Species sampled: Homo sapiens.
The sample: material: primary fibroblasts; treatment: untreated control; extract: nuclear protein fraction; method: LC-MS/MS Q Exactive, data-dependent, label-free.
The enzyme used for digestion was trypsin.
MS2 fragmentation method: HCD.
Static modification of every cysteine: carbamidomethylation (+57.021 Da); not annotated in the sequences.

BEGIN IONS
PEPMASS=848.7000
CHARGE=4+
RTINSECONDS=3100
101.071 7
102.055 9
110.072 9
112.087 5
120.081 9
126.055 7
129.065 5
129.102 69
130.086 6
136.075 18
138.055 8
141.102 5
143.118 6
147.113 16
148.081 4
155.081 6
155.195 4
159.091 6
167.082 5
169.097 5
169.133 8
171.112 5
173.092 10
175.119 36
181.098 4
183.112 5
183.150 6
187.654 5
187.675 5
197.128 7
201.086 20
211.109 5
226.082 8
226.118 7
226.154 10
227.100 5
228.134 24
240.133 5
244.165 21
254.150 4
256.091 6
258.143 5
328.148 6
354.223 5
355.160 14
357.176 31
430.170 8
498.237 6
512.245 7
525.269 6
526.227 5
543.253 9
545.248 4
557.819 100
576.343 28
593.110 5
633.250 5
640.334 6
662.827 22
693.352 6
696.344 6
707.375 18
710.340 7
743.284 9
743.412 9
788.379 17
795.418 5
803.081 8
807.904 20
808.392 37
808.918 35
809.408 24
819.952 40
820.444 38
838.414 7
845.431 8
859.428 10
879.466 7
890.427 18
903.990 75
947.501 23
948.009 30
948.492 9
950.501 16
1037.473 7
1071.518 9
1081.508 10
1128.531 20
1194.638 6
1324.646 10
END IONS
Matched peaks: 175.119 [y1 +R], 576.343 [y5], 845.431 [y8 +PGD], 557.819 [y10(2+) +LR], 707.375 [y13(2+) +PSD], 819.952 [y15(2+) +PK], 903.990 [y17(2+) +PA], 947.501 [y18(2+) +S], 228.134 [b2 +IN], 357.176 [b3 +E], 543.253 [b4 +W], 1194.638 [y23-NH3(2+)], 211.109 [b2-NH3], 526.227 [b4-NH3], 430.170 [int NEW], 512.245 [int PDGNK], 525.269 [int PKPSD], 102.055 [immonium E], 112.087 [immonium R-NH3], 159.091 [immonium W], 948.009 [y18(2+) isotope]
Possible peptides:
1. INEWLTKTPDGNKSPAPKPSDLRPGDVSSKR picked at isotope +1	0.85
Mods: none; Formula: C147H240N44O48; Matched intensity: 39%; Protein: Caldesmon (CALD1, Q05682); Location: 746-776; Precursor neutral mass: 3390.771 Da (M+1 peak); Residues the ladder does not order: I1-N2, L5-K13, P15-A16, P17-K18, P19-D21, L22-R23, P24-D26, V27-K30